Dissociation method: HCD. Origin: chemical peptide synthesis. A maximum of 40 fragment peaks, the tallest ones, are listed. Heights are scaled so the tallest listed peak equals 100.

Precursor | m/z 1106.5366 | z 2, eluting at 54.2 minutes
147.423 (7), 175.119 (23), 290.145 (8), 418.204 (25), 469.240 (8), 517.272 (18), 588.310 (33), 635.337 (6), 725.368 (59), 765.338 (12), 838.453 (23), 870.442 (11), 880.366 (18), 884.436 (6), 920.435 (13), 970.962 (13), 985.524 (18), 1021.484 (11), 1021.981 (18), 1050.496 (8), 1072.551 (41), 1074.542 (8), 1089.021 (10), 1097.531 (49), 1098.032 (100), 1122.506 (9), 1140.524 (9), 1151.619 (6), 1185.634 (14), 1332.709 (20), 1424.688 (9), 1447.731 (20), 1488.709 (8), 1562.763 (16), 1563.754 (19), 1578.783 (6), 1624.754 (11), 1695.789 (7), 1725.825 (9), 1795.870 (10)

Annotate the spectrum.
1098.03 (prec-NH3(2+)) | 725.37 (y6) | 1097.53 (prec-H2O(2+)) | 1072.55 (y9) | 588.31 (y5) | 418.20 (y3) | 175.12 (y1) | 838.45 (y7) | 1447.73 (y12) | 1332.71 (y11) | 1563.75 (y13 13C) | 880.37 (b8) | 517.27 (y4) | 1021.98 (y17(2+) 13C) | 985.52 (y8) | 1562.76 (y13) | 1185.63 (y10) | 970.96 (y16(2+)) | 920.44 (y15(2+)) | 765.34 (b7) | 1021.48 (y17(2+)) | 1624.75 (b14) | 1140.52 (b10) | 1725.83 (y14) | 1122.51 (b10-H2O) | 469.24 (b5-H2O) | 290.15 (y2) | 1695.79 (b15)

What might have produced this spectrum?
LGTTNYDDFLSFIHAVQDR
Confidence in the match: confident

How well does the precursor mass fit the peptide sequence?
Compared with the calculated m/z (1106.5371), the error amounts to -0.5 ppm.